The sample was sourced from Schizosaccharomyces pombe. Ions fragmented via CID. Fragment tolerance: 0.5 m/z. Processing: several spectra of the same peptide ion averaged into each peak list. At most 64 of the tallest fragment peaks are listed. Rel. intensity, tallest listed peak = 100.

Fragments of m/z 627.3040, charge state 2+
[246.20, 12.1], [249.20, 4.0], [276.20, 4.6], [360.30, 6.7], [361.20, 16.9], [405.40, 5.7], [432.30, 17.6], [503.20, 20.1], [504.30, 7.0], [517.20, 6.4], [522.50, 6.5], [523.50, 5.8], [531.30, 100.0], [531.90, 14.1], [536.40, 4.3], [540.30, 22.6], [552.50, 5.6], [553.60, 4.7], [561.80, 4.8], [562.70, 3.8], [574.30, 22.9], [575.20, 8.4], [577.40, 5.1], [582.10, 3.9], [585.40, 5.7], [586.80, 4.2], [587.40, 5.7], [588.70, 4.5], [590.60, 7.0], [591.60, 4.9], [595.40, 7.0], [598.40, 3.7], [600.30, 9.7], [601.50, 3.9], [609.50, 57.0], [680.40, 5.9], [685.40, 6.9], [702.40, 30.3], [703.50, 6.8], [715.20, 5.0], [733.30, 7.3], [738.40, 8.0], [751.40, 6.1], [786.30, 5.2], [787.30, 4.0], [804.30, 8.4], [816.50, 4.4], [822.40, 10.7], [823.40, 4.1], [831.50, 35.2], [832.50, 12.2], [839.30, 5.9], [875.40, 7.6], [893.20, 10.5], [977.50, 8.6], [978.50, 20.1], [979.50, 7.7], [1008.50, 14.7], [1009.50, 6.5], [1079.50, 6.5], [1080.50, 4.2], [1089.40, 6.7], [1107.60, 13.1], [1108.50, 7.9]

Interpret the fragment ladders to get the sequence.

The precursor ion (m/z 627.3040, charge 2+) has a neutral mass of 1252.593 Da.

The y ions, taken from the C-terminus, build up from water plus a proton (19.018):
y2 246.20: +227.18 = a gap, perhaps A + R, or K/Q + V, or L/I + N
y3 361.20: +115.00 = D
y4 432.30: +71.10 = A
y5 503.20: +70.90 = A
y6 574.30: +71.10 = A
y7 702.40: +128.10 = K/Q
y8 831.50: +129.10 = E
y9 978.50: +147.00 = F
Intact peptide (MH+) less the final y ion: 275.10 = a gap, perhaps F + K/Q, or K/Q + M(+15.99)

b series read N-terminus first; origin at a proton (1.007):
b ion 276.20: +275.19 = a gap, perhaps F + K/Q, or K/Q + M(+15.99)
b ion 680.40: +404.20 = an unread stretch
b ion 751.40: +71.00 = A
b ion 822.40: +71.00 = A
b ion 1008.50: +186.10 = a gap, perhaps W, or A + D, or E + G, or S + V
b ion 1107.60: +99.10 = V
Gap from the last b ion to MH+ - H2O: 127.99 = K/Q

That gives {275.19}FE(K/Q)AAADV(K/Q); these steps do not settle the rest.

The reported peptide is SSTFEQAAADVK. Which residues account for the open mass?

The gap of 275.19 is SST, calculated 275.112.
Peptide mass: 1252.594 Da (calculated).

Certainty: near certain, 99%
Matched peaks: y2+ 246.20 | b3+ 276.20 | y3+ 361.20 | y4+ 432.30 | y5+ 503.20 | y5+ iso1 504.30 | y10-H2O++ 531.30 | y10++ 540.30 | y6+ 574.30 | y6+ iso1 575.20 | b6+ 680.40 | y7-NH3+ 685.40 | y7+ 702.40 | y7+ iso1 703.50 | b7-H2O+ 733.30 | b7+ 751.40 | b8-H2O+ 804.30 | b8+ 822.40 | b8+ iso1 823.40 | y8+ 831.50 | y8+ iso1 832.50 | b9-H2O+ 875.40 | y9+ 978.50 | y9+ iso1 979.50 | b10+ 1008.50 | b10+ iso1 1009.50 | b11+ 1107.60 | b11+ iso1 1108.50